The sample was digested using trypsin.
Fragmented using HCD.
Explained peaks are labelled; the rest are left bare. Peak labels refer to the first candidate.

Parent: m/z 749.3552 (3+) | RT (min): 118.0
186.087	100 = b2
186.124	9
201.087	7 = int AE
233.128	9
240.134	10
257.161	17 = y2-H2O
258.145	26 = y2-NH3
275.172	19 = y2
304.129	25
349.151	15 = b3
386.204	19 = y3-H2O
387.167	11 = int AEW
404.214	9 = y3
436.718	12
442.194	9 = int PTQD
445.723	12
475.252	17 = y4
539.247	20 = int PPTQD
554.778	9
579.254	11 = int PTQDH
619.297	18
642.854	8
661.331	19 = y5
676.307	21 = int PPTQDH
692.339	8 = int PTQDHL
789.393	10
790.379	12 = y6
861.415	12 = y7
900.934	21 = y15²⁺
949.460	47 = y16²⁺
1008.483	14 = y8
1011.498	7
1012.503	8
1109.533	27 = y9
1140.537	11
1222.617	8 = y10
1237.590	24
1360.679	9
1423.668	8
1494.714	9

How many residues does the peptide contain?
19 residues long.

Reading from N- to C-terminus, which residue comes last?
K, lysine.

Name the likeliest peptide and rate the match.
ANYPPTQDHLTFAEWAEQK
Posterior probability: 0.99

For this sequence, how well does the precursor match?
The expected m/z is 749.3553, making the error -0.1 ppm.

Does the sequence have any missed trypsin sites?
Zero.